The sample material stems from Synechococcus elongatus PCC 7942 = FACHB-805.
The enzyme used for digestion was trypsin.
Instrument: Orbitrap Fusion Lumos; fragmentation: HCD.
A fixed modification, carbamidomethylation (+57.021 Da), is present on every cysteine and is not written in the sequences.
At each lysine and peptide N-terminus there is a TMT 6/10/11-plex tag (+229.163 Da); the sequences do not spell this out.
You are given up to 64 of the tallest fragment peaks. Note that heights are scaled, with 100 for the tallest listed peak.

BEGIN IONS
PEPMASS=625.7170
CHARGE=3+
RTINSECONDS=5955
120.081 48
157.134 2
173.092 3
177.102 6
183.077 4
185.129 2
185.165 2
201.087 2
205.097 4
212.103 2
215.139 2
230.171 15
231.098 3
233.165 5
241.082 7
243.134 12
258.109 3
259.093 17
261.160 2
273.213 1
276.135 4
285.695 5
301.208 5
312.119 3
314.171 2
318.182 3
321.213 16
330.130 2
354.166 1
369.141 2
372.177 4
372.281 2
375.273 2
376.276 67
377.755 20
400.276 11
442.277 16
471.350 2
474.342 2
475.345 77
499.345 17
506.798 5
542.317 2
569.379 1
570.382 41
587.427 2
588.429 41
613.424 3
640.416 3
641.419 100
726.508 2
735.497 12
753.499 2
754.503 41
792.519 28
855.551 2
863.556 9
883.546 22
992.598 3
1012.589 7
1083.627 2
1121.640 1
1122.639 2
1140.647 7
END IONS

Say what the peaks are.
120.081 imm F, 157.134 internal AL-CO, 173.092 internal EA-CO, 177.102 internal GF-CO, 183.077 internal EA-H2O, 185.129 internal AL, 201.087 internal EA, 205.097 internal GF, 215.139 internal LE-CO, 230.171 tag ion, 231.098 internal EE-CO, 233.165 internal FL-CO, 241.082 internal EE-H2O, 243.134 internal LE, 258.109 internal EAG, 259.093 internal EE, 261.160 internal FL, 273.213 a1, 276.135 internal AGF, 301.208 b1, 312.119 internal EEA-H2O, 314.171 internal ALE, 318.182 internal GFL, 330.130 internal EEA, 354.166 internal LEE-H2O, 372.177 internal LEE, 372.281 a2, 376.276 y1, 400.276 b2, 471.350 a3, 475.345 y2, 499.345 b3, 570.382 b4, 588.429 y3, 613.424 a5, 641.419 b5, 726.508 a6, 735.497 y4, 754.503 b6, 792.519 y5, 855.551 a7, 863.556 y6, 883.546 b7, 992.598 y7, 1012.589 b8, 1083.627 b9, 1121.640 y8, 1122.639 b10-H2O, 1140.647 b10

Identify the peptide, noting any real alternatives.
AVVAALEEAGFLVK
Certainty: 0.99
Competing matches: nothing close

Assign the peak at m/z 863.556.
m/z: 863.556 | Ion: y6 | Description: the last 6 residues (AGFLVK), charge 1+

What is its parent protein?
Valine--tRNA ligase (valS, Q5N3J4, Synechococcus sp.), residues 325 to 338.